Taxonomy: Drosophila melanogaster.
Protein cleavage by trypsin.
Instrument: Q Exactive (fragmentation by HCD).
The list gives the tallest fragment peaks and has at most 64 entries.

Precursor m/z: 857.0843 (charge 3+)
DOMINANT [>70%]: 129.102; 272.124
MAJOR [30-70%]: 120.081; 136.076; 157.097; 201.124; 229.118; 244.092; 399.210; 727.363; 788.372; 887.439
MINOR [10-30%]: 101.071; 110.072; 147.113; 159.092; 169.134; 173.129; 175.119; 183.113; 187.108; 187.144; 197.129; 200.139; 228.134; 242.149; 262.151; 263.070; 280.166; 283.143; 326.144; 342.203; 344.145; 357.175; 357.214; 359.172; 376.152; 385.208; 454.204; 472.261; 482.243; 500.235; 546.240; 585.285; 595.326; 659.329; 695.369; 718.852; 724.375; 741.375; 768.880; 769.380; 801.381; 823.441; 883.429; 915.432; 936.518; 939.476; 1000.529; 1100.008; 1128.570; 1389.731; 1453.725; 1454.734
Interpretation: GVDLDQLLDM(+15.99)PNNQLVELM(+15.99)HSR - confident, 99%
Formula: C107H177N31O38S2
Calculated mass: 2568.2312 Da
Share of listed intensity explained: 70%
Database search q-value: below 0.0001
Protein: 40S ribosomal protein S15 (RpS15, Q7JZW2)
Taxon: Drosophila melanogaster
Peak identities: 101.071 imm(Q) | 110.072 imm(H) | 129.102 a2 | 157.097 b2 | 175.119 y1 | 201.124 DL-CO internal | 229.118 DL internal | 242.149 QL internal | 244.092 DQ internal | 262.151 y2 | 263.070 DM(+15.99) internal | 272.124 b3 | 326.144 PNN internal | 342.203 LLD internal | 344.145 DLD internal | 357.175 LDQ internal | 357.214 a4 | 376.152 LDM(+15.99) internal | 385.208 b4 | 399.210 y3 | 454.204 PNNQ internal | 482.243 y4-CH4SO | 500.235 b5 | 546.240 y4 | 595.326 y5-CH4SO | 659.329 y5 | 695.369 y12-CH4SO²⁺ | 718.852 y12-NH3²⁺ | 724.375 y6-CH4SO | 727.363 y12²⁺ | 741.375 b7 | 788.372 y6 | 823.441 y7-CH4SO | 887.439 y7 | 1000.529 y8 | 1389.731 y12-CH4SO | 1453.725 y12 | 1454.734 y12 13C